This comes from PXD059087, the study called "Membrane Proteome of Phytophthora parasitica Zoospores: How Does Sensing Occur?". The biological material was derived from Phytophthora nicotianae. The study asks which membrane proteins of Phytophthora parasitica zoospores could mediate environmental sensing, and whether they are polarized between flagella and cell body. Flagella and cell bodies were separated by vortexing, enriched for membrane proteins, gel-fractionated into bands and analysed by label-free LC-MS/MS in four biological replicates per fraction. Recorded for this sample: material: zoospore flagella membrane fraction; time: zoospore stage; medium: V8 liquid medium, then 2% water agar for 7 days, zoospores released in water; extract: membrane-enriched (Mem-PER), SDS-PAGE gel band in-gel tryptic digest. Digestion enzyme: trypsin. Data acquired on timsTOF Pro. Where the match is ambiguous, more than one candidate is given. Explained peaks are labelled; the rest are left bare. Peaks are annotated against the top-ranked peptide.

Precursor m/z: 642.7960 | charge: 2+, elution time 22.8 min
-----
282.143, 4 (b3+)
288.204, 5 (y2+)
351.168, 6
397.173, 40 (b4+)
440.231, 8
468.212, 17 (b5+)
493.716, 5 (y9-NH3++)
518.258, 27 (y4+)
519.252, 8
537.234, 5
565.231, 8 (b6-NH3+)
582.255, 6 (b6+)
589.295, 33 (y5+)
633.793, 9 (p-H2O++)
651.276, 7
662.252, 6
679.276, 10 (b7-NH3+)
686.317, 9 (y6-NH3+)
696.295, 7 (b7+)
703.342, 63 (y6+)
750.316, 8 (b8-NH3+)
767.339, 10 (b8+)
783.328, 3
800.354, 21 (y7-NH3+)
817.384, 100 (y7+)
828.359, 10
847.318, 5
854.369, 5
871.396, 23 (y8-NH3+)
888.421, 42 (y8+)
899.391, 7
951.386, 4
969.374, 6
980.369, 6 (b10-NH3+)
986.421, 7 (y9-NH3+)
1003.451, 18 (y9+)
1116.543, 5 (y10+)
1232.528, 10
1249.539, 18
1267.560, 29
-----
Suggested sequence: [-17.0265]-QGLDANNADDLR
Probability: 0.99
Lower-ranked matches: none in contention
Mods: cyclisation to pyroglutamate on the N-terminus; Molecular formula: C51H81N17O22; Theoretical neutral mass: 1283.5742 Da; Mass error: +2.5 ppm; Share of listed intensity explained: 78%; Observed mass: 1283.577 Da